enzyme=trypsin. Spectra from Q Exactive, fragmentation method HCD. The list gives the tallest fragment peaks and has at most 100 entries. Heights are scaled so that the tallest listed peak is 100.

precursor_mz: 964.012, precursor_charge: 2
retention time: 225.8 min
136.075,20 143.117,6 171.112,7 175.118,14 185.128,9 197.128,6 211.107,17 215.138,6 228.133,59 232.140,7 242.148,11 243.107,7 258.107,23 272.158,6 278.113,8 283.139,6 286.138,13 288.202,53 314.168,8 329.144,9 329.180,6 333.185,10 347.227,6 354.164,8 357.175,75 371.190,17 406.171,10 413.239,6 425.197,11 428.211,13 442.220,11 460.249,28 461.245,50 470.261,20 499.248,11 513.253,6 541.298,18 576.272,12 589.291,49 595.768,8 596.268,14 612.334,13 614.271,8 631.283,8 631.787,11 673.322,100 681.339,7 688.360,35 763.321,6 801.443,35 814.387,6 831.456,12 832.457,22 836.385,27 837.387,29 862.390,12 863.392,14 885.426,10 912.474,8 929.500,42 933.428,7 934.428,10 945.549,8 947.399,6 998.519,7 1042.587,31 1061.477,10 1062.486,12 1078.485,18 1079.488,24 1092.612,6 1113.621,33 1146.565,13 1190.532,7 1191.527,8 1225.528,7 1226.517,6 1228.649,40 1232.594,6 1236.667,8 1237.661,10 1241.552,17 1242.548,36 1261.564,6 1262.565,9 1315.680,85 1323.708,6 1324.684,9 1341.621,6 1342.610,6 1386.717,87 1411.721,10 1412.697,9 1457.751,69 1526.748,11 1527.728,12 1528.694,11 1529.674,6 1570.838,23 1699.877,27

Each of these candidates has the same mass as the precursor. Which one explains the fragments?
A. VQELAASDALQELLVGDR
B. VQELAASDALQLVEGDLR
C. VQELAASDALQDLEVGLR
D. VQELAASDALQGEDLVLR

Option B, VQELAASDALQLVEGDLR. Matched ions (b and y): 19 for A, 23 for B, 20 for C and 20 for D.

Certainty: high, 99%
Peaks accounted for: y1 at 175.12 | int. LA at 185.13 | b2-NH3 at 211.11 | b2 at 228.13 | int. LQ at 242.15 | int. QE at 258.11 | int. VEG at 286.14 | y2 at 288.20 | int. ELA at 314.17 | a3 at 329.18 | b3 at 357.18 | int. QEL at 371.19 | int. DALQ at 428.21 | y4 at 460.25 | b4 at 470.26 | b5 at 541.30 | y5 at 589.29 | b6 at 612.33 | y6 at 688.36 | y7 at 801.44 | b8 at 814.39 | b9 at 885.43 | y8-NH3 at 912.47 | y8 at 929.50 | b10 at 998.52 | y9 at 1042.59 | y10 at 1113.62 | y11 at 1228.65 | y12 at 1315.68 | y13 at 1386.72 | y14 at 1457.75 | y15 at 1570.84 | y16 at 1699.88